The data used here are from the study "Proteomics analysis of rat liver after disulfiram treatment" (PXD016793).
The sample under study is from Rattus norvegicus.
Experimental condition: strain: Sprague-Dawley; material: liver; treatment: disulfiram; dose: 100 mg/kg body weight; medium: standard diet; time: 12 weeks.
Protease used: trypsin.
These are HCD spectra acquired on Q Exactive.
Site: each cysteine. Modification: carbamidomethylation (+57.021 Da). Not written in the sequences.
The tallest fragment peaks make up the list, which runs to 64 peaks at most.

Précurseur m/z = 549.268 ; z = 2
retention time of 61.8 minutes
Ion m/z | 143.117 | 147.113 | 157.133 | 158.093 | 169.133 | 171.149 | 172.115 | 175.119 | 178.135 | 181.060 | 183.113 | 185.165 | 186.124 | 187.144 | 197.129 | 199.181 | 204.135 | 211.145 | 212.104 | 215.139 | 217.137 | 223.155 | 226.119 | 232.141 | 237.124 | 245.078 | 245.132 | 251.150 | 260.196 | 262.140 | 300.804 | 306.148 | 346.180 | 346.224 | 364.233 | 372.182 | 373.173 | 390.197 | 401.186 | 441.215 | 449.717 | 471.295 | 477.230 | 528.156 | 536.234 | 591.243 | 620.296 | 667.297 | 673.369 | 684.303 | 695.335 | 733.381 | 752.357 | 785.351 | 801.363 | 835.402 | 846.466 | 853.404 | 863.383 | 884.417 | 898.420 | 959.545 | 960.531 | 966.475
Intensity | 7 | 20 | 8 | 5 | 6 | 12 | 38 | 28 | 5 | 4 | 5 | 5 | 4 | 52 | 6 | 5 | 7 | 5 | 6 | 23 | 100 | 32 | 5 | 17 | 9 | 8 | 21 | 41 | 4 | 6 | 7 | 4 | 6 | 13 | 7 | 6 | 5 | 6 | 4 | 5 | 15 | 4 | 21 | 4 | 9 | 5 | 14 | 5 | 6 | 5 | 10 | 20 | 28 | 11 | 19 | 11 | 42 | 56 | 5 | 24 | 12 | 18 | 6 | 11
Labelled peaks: 147.113 = y(1) +K; 262.140 = y(2) +D; 390.197 = y(3) +Q; 477.230 = y(4) +S; 695.335 = y(6) +FA; 752.357 = y(7) +G; 853.404 = y(8) +T; 245.132 = b(2) +ML; 346.180 = b(3) +T; 373.173 = y(3)-NH3; 835.402 = y(8)-H2O; 217.137 = a(2)
Sequence: MLTGFASQDK (confidence 99%)
Modifications: none
Theoretical neutral mass: 1096.5223 Da
Matched intensity: 32%
Observed mass: 1096.521 Da
Residues whose order the peaks leave open: M1-L2, F5-A6